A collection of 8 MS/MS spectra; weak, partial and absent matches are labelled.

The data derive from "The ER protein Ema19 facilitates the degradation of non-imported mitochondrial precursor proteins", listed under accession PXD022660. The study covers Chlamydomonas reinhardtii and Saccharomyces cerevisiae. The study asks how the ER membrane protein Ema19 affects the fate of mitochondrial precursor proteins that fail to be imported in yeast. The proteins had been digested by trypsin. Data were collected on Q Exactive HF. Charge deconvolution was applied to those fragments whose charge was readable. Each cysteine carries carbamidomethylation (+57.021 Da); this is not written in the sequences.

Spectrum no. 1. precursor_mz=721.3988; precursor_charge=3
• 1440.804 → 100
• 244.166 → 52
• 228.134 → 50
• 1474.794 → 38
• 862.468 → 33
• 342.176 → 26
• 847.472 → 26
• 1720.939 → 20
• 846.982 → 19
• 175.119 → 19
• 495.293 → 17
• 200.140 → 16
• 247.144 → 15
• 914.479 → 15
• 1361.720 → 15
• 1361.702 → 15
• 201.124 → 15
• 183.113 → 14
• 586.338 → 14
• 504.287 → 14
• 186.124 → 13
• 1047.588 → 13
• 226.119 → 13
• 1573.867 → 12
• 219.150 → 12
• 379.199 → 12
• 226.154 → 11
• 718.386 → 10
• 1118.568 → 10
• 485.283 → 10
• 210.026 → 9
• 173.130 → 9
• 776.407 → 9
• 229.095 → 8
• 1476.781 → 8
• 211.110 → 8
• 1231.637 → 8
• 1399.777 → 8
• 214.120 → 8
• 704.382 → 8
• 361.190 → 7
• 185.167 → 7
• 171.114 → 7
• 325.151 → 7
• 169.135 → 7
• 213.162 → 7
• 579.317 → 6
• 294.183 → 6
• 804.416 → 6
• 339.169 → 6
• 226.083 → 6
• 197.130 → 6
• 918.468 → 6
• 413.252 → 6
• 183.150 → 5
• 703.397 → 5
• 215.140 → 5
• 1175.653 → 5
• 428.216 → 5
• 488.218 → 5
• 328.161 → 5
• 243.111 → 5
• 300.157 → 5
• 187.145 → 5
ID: NLLAFSSAAKTAALRNGYHR selected as M+1 (confidence 50%); TLALLVDGM[Oxidation]QAYRAARQLR (confidence 5%); other (confidence 45%)
Precursor neutral mass: 2161.175 Da (M+1 peak)
Peak assignments (first sequence): 175.119: y1, 200.140: a2, 211.110: b2-NH3, 228.134: b2, 579.317: b12-H2O++, 804.416: b8, 1175.653: b12

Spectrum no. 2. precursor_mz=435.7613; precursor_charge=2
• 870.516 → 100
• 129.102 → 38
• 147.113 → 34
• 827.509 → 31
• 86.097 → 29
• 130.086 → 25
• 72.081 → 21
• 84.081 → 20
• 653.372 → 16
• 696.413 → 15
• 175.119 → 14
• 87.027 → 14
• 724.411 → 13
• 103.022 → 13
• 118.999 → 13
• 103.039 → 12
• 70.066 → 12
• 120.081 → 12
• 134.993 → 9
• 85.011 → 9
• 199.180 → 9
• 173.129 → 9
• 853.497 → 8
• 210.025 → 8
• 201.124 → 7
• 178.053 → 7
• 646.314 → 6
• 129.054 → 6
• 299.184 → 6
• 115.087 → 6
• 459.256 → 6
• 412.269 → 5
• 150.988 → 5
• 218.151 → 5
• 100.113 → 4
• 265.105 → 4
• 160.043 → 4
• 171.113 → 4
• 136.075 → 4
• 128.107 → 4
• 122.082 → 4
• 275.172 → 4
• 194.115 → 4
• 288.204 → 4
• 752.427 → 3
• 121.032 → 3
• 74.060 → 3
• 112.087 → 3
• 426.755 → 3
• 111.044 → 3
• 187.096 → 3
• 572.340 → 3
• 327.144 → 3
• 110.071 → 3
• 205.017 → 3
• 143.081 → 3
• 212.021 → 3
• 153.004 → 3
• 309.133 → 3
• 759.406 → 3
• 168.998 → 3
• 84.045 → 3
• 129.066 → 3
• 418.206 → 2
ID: [Carbamyl]-VRLPSGAK (confidence 85%); other (confidence 15%)
Precursor neutral mass: 869.508 Da
Peak assignments: 70.066: imm P, 72.081: imm V, 84.081: imm K-NH3, 86.097: imm L/I, 112.087: imm R-NH3, 115.087: a1, 129.102: y1-H2O, 130.086: y1-NH3, 143.081: b1, 147.113: y1, 201.124: y2-NH3, 218.151: y2, 275.172: y3, 299.184: b2, 412.269: b3, 426.755: precursor-H2O++, 459.256: y5, 572.340: y6, 653.372: b6, 696.413: a7, 724.411: b7, 870.516: precursor

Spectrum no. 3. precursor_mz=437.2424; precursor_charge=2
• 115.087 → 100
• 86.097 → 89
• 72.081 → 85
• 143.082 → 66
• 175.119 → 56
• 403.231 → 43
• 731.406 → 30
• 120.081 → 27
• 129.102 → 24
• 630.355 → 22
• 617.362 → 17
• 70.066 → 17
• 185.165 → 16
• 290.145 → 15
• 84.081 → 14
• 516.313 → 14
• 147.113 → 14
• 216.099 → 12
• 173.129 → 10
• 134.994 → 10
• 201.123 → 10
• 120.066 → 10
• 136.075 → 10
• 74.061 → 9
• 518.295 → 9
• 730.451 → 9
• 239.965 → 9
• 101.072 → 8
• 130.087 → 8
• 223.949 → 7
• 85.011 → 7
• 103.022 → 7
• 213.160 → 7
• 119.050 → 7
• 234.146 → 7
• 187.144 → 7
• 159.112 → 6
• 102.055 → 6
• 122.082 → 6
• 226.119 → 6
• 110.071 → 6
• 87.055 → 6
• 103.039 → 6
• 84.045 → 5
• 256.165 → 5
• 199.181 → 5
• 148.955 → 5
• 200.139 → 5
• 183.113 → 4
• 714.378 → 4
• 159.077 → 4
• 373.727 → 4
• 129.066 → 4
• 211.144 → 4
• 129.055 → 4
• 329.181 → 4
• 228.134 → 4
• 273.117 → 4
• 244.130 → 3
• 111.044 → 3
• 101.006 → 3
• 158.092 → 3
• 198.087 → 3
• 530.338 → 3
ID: [Carbamyl]-VTNIIDR (confidence 60%); [Carbamyl]-VTNILDR (confidence 30%)
Precursor neutral mass: 872.470 Da
Peak assignments (first sequence): 72.081: imm V, 74.061: imm T, 86.097: imm L/I, 87.055: imm N, 115.087: a1, 143.082: b1, 158.092: y1-NH3, 175.119: y1, 198.087: TN-H2O internal, 200.139: NI-CO internal, 216.099: TN internal, 226.119: b2-H2O, 228.134: NI internal, 244.130: b2, 273.117: y2-NH3, 290.145: y2, 329.181: TNI internal, 403.231: y3, 516.313: y4, 630.355: y5, 714.378: y6-NH3, 731.406: y6

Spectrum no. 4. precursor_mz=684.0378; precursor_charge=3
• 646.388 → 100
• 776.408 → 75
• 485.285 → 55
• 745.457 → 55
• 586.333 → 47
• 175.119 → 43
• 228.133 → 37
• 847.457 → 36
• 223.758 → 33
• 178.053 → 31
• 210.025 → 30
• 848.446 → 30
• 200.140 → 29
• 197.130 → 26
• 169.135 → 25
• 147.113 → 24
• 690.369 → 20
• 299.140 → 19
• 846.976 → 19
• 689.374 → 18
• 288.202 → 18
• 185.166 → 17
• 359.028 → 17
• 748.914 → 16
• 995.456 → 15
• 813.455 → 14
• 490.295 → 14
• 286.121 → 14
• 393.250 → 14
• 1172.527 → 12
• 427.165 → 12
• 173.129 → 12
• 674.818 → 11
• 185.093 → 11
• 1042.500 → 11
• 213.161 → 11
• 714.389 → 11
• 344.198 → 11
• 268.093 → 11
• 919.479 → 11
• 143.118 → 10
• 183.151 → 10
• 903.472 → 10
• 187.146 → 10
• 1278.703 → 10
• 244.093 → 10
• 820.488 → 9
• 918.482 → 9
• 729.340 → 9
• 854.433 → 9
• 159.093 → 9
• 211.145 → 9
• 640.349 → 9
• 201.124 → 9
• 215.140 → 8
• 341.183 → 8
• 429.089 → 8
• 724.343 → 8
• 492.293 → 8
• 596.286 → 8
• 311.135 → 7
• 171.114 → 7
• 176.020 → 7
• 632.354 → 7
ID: GGIEPVFATDNKSNLLFVK selected as M+1 (confidence 65%); other (confidence 35%)
Precursor neutral mass: 2049.092 Da (M+1 peak)
Peak assignments: 147.113: y1, 197.130: y3++, 200.140: a3, 228.133: b3, 393.250: y3, 748.914: y13++, 820.488: y7, 846.976: y15++, 854.433: b9-H2O, 1278.703: y11

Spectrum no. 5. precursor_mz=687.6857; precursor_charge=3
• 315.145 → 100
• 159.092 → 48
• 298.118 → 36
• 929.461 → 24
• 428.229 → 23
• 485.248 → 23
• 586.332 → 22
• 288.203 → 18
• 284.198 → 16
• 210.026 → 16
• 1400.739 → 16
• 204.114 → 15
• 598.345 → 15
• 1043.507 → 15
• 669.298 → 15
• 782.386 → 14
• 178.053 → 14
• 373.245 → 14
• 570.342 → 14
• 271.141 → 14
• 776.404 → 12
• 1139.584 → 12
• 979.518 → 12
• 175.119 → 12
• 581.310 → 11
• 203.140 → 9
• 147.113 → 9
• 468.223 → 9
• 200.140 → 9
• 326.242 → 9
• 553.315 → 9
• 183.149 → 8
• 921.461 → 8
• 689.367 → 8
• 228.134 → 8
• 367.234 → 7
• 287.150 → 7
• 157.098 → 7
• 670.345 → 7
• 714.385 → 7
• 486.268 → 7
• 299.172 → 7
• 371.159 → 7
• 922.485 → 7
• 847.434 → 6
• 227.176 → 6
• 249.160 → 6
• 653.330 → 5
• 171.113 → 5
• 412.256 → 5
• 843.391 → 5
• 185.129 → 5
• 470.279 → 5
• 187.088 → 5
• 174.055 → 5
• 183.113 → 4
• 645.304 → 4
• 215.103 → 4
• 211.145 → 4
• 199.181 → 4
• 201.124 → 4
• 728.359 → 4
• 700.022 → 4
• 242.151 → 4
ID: LYKPSACTPLFLACYQK selected as M+1 (confidence 75%); other (confidence 25%)
Precursor neutral mass: 2060.035 Da (M+1 peak)
Peak assignments: 147.113: y1, 249.160: a2, 669.298: y5, 782.386: y6, 921.461: b8, 929.461: y7, 1139.584: y9

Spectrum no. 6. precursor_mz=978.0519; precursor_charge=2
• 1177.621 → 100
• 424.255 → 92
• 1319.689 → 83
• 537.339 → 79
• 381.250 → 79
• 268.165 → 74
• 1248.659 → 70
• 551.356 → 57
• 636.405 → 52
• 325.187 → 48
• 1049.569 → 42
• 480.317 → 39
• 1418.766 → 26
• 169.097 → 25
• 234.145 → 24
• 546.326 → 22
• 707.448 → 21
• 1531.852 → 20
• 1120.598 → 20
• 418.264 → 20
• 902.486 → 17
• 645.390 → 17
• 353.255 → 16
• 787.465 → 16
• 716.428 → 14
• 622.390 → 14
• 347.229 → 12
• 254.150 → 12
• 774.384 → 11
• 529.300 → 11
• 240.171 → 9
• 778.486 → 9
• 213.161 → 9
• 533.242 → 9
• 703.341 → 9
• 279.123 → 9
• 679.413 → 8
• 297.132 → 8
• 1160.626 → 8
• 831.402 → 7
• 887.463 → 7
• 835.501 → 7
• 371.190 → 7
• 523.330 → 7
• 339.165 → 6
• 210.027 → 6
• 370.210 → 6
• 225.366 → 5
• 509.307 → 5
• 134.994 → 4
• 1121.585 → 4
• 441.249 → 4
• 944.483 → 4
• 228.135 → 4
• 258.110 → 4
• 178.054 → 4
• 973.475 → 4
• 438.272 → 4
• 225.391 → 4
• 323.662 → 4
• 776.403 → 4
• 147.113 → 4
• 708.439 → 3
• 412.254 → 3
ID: [Carbamyl]-LPAVLVAAGAFDAAVQALSK (confidence 90%)
Precursor neutral mass: 1954.089 Da
Peak assignments: 147.113: y1, 169.097: PA internal, 213.161: VL internal, 228.135: VQ internal, 234.145: y2, 254.150: b2, 258.110: DAA internal, 268.165: PAV internal, 325.187: b3, 347.229: y3, 370.210: AAVQ internal, 381.250: PAVL internal, 412.254: VQAL internal, 418.264: y4, 424.255: b4, 480.317: PAVLV internal, 529.300: y5-NH3, 537.339: b5, 546.326: y5, 551.356: PAVLVA internal, 636.405: b6, 645.390: y6, 707.448: b7, 716.428: y7, 778.486: b8, 787.465: y8, 835.501: b9, 902.486: y9, 1049.569: y10, 1120.598: y11, 1177.621: y12, 1248.659: y13, 1319.689: y14, 1418.766: y15, 1531.852: y16

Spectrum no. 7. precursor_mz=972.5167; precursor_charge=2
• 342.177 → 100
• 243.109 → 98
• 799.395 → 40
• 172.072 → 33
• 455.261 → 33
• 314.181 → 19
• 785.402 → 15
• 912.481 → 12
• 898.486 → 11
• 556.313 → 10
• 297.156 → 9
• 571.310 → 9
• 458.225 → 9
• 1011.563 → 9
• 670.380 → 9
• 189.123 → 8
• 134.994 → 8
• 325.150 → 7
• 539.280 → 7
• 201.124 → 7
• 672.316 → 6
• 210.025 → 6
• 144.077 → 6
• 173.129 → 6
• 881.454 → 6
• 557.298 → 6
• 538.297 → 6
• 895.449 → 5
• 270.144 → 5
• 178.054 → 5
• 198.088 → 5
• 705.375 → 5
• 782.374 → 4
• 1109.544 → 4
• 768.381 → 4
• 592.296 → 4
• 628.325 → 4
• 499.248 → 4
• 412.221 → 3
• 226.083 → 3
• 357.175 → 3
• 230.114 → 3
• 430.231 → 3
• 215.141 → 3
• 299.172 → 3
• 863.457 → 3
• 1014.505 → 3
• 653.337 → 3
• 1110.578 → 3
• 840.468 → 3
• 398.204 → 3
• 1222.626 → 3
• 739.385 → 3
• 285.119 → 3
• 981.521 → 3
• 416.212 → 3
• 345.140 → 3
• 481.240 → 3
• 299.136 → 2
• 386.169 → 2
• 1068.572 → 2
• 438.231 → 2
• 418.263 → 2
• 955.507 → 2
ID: [Carbamyl]-QAVITNELVDIITGASSLG (confidence 90%)
Precursor neutral mass: 1943.019 Da
Peak assignments: 144.077: a1, 172.072: b1, 173.129: SL-CO internal, 189.123: y2, 201.124: SL internal, 215.141: IT internal, 226.083: b2-NH3, 230.114: TGA internal, 243.109: b2, 314.181: a3, 325.150: b3-NH3, 342.177: b3, 345.140: TNE internal, 357.175: NEL internal, 416.212: y5-H2O, 438.231: b4-NH3, 455.261: b4, 458.225: ITNE internal, 538.297: b5-H2O, 539.280: b5-NH3, 556.313: b5, 592.296: y7, 705.375: y8, 782.374: b7-NH3, 799.395: b7, 895.449: b8-NH3, 912.481: b8, 1109.544: b10-NH3, 1222.626: b11-NH3

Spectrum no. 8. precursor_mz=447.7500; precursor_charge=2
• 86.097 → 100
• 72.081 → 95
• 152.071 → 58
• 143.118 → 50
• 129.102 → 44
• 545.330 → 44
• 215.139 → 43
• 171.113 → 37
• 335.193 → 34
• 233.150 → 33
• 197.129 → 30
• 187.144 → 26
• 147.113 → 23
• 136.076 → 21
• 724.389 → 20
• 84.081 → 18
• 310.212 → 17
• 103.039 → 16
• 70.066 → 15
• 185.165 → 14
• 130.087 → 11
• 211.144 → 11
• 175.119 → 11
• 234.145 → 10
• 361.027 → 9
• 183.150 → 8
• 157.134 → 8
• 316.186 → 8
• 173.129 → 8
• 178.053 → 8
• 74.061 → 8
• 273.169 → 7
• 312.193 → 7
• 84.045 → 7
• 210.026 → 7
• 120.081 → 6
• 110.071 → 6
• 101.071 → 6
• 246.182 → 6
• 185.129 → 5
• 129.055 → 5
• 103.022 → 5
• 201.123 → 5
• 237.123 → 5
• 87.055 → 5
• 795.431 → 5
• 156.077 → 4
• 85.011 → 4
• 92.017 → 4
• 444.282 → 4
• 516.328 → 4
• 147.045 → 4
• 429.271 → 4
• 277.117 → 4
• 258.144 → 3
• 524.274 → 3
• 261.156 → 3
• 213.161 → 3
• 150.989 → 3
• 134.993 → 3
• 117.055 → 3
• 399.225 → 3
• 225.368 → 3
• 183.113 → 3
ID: no reliable match
Precursor neutral mass: 893.485 Da